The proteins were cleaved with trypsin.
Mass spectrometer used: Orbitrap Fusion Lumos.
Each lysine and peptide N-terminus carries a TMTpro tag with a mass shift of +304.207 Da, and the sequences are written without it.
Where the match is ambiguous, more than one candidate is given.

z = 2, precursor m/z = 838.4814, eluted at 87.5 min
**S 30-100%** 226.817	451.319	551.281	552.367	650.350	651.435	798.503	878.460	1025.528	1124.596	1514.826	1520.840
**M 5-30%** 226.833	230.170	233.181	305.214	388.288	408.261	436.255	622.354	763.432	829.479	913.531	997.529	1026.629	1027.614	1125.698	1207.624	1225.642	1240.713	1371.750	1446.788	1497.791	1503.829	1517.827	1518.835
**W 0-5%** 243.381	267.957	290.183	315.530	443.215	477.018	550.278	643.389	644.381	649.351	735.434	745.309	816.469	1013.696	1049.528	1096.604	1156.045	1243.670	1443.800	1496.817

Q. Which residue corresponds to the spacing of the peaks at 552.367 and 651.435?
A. The two peaks differ by 99.068; this matches valine (V), residue mass 99.068.

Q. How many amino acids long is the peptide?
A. Number of residues: 9.

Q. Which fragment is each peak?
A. y1 +K at 451.319, y2 +T at 552.367, y3 +V at 651.435, y4 +F at 798.503, y5 +D at 913.531, y8 +DVL at 1240.713, b1 +M at 436.255, b2 +D at 551.281, b3 +V at 650.350, b4 +L at 763.432, b5 +D at 878.460, b6 +F at 1025.528, b7 +V at 1124.596, b8 +T at 1225.642, b8-H2O at 1207.624, a1 at 408.261, a3 at 622.354, a4 at 735.434, a6 at 997.529, a7 at 1096.604, prec-H2O^2 at 829.479, internal DVLD at 443.215, intact tag at 305.214

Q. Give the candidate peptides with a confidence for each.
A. MDVLDFVTK
Match confidence: confident

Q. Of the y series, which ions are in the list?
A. y1, y2, y3, y4, y5 and y8.

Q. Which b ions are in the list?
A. b1, b2, b3, b4, b5, b6, b7 and b8.

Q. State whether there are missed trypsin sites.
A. No missed sites.

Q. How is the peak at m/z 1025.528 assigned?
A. Ion b6 is the peak at m/z 1025.528: the first 6 residues (MDVLDF), charge 1+.